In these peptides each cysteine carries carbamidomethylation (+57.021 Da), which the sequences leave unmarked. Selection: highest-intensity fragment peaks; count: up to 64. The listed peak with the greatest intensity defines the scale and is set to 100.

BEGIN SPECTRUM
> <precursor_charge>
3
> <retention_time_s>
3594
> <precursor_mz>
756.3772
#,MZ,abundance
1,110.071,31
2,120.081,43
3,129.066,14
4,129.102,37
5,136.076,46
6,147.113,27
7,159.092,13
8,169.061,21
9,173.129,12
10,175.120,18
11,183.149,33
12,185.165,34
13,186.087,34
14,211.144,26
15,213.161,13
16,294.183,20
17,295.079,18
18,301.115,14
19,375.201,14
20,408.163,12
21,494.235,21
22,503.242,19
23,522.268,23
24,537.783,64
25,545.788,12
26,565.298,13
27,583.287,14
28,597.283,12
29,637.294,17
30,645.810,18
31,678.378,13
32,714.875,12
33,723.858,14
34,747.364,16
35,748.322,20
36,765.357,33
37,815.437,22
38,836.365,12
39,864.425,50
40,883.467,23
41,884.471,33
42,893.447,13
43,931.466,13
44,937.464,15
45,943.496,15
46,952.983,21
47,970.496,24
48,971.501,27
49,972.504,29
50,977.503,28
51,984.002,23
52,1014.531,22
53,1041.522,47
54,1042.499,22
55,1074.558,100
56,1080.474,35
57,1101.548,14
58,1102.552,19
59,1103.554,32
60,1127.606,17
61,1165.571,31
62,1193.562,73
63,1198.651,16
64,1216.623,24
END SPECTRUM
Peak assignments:
147.113 y1 +K
375.201 y4 +GGN
522.268 y5 +F
637.294 y6 +D
765.357 y7 +Q
864.425 y8 +V
977.503 y9 +L
1074.558 y10 +P
537.783 y10++
984.002 y17++
1041.522 y18++ +D
186.087 b2 +GQ
301.115 b3 +D
1080.474 b9
1193.562 b10 +I
597.283 b10++
645.810 b11++ +P
129.102 y1-H2O
748.322 y7-NH3
169.061 b2-NH3
1165.571 a10
183.149 int(IP-CO)
185.165 int(LV-CO)
211.144 int(IP)
213.161 int(LV)
120.081 imm(F)
136.076 imm(Y)
Matches:
#1 GQDYTDRPFIPLVQDFGGNK - near certain
PTMs: none; Molecular formula: C102H151N27O32; Monoisotopic mass: 2266.1018 Da; Precursor mass error: +3.5 ppm; Bond coverage: 11 of 19; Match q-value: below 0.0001; Order not shown by the fragments: G1-Q2, Y4-F9, G17-N19
Apparently also in the isolation window: M(ox)M(ox)LMSPLTSYFR, charge 2, m/z 754.85; its peaks: y1 175.120, b2 295.079, b3 408.163, y7 883.467, y8 970.496, y9 1101.548

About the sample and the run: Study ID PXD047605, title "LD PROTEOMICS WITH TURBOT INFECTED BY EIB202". Biological source: Scophthalmus maximus. Sample conditions: material: liver lipid droplets; time: 48 hours post-injection; treatment: PBS injection (control). Digestion enzyme: trypsin. Fragmentation by HCD; spectra measured on Q Exactive HF.